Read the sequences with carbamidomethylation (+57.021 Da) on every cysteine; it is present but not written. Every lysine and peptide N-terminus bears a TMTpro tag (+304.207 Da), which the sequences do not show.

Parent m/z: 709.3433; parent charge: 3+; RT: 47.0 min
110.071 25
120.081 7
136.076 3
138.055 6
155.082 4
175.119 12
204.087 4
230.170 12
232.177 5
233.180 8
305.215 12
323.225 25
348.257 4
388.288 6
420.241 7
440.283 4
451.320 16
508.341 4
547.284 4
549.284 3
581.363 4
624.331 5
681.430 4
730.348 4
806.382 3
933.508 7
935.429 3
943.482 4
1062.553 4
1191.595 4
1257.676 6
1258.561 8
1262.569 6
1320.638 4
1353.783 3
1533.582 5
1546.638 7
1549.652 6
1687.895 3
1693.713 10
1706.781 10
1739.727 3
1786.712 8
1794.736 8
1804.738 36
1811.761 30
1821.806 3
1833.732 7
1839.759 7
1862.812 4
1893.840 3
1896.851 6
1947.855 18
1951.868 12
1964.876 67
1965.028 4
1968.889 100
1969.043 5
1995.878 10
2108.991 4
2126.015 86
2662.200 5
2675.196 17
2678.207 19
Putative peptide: DEQEEEEAFNQK + a sodium ion in place of a proton (+21.982 Da) (site open) 40%
Precursor neutral mass: 2125.008 Da
Peaks accounted for: 120.081 imm(F); 305.215 cleaved tag; 420.241 b(1); 451.320 y(1); 549.284 b(2); 806.382 b(4); 935.429 b(5); 1062.553 y(6); 1191.595 y(7); 1320.638 y(8); 1706.781 y(11); 2126.015 parent

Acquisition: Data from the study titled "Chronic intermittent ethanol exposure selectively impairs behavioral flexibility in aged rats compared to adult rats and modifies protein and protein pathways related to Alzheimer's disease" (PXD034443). Species sampled: Rattus norvegicus. Recorded for this sample: material: hippocampus; time: aged (70 weeks old at start); tmt mix: ethanol gavage and water gavage rats; fraction: 24. The proteins underwent trypsin digestion. For these measurements the instrument was Q Exactive HF.